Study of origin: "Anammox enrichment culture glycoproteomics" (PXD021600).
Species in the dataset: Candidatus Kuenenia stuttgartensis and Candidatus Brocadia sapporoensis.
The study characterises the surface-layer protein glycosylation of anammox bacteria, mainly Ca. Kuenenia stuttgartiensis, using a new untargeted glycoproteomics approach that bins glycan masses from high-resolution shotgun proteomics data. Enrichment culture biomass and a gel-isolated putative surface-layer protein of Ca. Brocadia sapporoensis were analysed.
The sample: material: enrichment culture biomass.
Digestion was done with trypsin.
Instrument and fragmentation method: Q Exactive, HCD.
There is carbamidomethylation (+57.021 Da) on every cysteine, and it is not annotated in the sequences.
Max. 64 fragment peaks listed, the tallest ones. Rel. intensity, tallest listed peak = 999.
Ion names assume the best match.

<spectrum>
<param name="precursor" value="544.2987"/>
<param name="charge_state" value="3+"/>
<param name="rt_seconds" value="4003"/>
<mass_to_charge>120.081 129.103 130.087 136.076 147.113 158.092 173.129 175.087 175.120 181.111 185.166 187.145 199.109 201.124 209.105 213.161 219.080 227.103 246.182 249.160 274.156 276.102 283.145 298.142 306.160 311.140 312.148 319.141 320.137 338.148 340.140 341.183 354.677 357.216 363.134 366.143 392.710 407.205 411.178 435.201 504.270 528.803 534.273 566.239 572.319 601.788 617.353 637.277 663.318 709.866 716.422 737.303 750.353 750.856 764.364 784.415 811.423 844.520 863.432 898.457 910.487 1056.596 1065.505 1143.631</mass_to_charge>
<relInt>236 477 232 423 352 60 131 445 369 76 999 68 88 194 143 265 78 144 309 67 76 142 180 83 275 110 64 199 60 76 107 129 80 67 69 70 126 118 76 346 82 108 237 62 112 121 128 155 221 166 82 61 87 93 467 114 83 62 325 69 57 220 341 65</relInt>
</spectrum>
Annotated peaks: 129.103 -> y1-H2O, 130.087 -> y1-NH3, 147.113 -> y1, 185.166 -> a2, 213.161 -> b2, 246.182 -> y2, 276.102 -> int(SGM), 341.183 -> int(PDK), 357.216 -> b4, 363.134 -> int(SGMS), 504.270 -> y4, 528.803 -> y9 2+, 572.319 -> y10 2+, 617.353 -> y5, 709.866 -> y13 2+, 716.422 -> y6, 844.520 -> y7, 1056.596 -> y9, 1143.631 -> y10
Best match: VLSGMSPDKVIEEVK (prob. 0.99)
Modified residues: none; Elemental formula: C71H123N17O24S; Precursor error: +5.8 ppm; Explained intensity: 37%; Bonds covered: 10 of 14; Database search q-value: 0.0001; Measured neutral mass: 1629.874 Da